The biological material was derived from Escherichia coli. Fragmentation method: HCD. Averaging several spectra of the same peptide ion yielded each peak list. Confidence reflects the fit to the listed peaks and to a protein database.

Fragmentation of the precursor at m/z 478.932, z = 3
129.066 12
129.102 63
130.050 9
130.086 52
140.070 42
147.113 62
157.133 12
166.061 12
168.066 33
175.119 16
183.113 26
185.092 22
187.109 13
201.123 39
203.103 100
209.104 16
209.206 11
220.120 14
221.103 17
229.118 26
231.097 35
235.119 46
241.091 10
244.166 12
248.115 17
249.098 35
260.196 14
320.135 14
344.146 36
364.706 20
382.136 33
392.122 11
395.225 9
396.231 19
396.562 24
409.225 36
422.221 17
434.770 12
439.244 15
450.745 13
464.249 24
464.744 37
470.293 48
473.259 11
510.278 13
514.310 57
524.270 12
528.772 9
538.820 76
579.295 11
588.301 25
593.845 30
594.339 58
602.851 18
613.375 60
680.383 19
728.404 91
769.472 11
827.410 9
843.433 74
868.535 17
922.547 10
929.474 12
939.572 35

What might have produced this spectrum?
TEQHAVRPQQIK (99%)

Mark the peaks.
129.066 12 ?
129.102 63 y1-H2O
130.050 9 ?
130.086 52 y1-NH3
140.070 42 ?
147.113 62 y1
157.133 12 ?
166.061 12 ?
168.066 33 ?
175.119 16 ?
183.113 26 ?
185.092 22 ?
187.109 13 ?
201.123 39 ?
203.103 100 a2
209.104 16 ?
209.206 11 ?
220.120 14 ?
221.103 17 ?
229.118 26 ?
231.097 35 b2
235.119 46 ?
241.091 10 ?
244.166 12 ?
248.115 17 ?
249.098 35 ?
260.196 14 y2
320.135 14 ?
344.146 36 ?
364.706 20 ?
382.136 33 ?
392.122 11 ?
395.225 9 ?
396.231 19 ?
396.562 24 ?
409.225 36 ?
422.221 17 ?
434.770 12 y7++
439.244 15 ?
450.745 13 ?
464.249 24 ?
464.744 37 ?
470.293 48 y8++
473.259 11 p-NH3+++
510.278 13 internal RPQQ
514.310 57 ?
524.270 12 b9++
528.772 9 ?
538.820 76 y9++
579.295 11 b10-H2O++
588.301 25 b10++
593.845 30 ?
594.339 58 y10-NH3++
602.851 18 y10++
613.375 60 y5
680.383 19 ?
728.404 91 ?
769.472 11 y6
827.410 9 ?
843.433 74 ?
868.535 17 y7
922.547 10 y8-NH3
929.474 12 ?
939.572 35 y8

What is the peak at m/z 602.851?
At m/z 602.851: y10++, corresponding to the last 10 residues (QHAVRPQQIK), charge 2+.

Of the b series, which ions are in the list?
b2, b9 and b10.

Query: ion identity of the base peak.
Assignment for m/z 203.103: a2, i.e. the first 2 residues (TE), charge 1+, minus CO.

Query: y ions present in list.
y1, y2, y5, y6, y7, y8, y9 and y10.